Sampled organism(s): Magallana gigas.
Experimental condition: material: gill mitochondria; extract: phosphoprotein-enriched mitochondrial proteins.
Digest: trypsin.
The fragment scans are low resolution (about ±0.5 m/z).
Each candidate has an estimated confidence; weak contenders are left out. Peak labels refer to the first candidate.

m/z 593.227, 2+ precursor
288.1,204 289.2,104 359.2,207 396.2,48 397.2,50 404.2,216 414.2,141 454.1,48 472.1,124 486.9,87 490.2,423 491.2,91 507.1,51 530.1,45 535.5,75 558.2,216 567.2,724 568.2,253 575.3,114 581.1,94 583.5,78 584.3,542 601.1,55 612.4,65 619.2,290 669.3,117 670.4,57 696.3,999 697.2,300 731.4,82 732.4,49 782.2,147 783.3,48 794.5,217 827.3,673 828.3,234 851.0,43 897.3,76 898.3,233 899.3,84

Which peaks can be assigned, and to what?
288.1,b3
289.2,y3
359.2,b4
404.2,y4
414.2,y7^2
472.1,b5-18
490.2,b5
491.2,b5 13C
507.1,y9^2
567.2,y5
568.2,y5 13C
584.3,precursor-18^2
601.1,b6-18
619.2,b6
696.3,y6
697.2,y6 13C
782.2,b7
783.3,b7 13C
827.3,y7
828.3,y7 13C
897.3,b8
898.3,y8
899.3,y8 13C

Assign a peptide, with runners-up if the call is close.
* DGDAMEYDGGR	high

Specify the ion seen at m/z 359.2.
At m/z 359.2: b4, corresponding to the first 4 residues (DGDA), charge 1+.

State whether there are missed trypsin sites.
Missed cleavages: none.

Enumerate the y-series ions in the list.
y3, y4, y5, y6, y7, y8 and y9.